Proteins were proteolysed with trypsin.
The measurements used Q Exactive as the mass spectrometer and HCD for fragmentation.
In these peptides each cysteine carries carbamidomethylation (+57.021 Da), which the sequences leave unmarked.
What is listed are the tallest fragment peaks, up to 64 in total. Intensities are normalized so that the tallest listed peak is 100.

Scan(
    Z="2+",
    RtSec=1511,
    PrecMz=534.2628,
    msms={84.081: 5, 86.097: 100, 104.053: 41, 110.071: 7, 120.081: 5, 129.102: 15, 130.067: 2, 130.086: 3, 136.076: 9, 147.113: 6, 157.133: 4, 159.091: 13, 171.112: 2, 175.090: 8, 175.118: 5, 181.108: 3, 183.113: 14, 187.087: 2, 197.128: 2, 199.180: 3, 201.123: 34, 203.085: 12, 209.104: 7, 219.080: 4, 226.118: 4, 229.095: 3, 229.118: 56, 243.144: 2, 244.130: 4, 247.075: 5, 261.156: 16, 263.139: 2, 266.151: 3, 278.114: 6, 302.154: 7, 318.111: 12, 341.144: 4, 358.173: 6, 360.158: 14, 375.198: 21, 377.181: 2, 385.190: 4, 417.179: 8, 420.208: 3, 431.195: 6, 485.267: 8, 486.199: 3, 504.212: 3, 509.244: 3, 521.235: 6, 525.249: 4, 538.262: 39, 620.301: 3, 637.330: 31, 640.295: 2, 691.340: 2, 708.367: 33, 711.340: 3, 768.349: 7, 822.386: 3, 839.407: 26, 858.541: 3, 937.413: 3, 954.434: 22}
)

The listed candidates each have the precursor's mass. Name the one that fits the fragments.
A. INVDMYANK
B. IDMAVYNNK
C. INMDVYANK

Answer: B

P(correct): 99%
Peak labels: Imm-L/I 86.097, b2 229.118, Imm-M 104.053, y4 538.262, a2 201.123, y6 708.367, y5 637.330, y7 839.407, y8 954.434, y3 375.198, y2 261.156, y1-H2O 129.102, b3 360.158, DMA internal 318.111, MA internal 203.085, Imm-Y 136.076, DMAV internal 417.179, MA-CO internal 175.090, MAV internal 302.154, y4-NH3 521.235, y3-NH3 358.173, y1 147.113, YN internal 278.114, b4 431.195, Imm-K-NH3 84.081, DM internal 247.075, y2-NH3 244.130, DM-CO internal 219.080, y7-NH3 822.386, y1-NH3 130.086, y7^2 420.208, y8-NH3 937.413, NN internal 229.095, y5-NH3 620.301, VY internal 263.139, AV internal 171.112, VYN internal 377.181, y6-NH3 691.340, y2-H2O 243.144